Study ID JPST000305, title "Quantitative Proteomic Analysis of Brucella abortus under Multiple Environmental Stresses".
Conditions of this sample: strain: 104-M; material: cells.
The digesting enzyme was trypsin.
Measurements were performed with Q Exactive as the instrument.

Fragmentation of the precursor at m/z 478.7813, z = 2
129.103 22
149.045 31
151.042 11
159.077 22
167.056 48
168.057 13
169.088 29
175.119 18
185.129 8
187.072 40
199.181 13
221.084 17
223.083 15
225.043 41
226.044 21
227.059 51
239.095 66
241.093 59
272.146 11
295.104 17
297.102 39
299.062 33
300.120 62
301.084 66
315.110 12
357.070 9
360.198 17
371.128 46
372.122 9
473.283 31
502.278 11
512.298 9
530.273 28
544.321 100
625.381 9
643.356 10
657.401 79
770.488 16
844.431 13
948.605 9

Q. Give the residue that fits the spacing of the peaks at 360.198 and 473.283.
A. For a gap of 113.085, the match is leucine or isoleucine (L/I), with residue mass 113.084.

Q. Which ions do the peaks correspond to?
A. 175.12: y1, 360.20: y3, 473.28: y4, 544.32: y5, 657.40: y6, 770.49: y7, 187.07: b2, 159.08: a2

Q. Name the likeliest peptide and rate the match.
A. DALLALANR - 99%

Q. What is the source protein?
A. threonine-phosphate decarboxylase (cobC, Q57CK3), residues 150 to 158.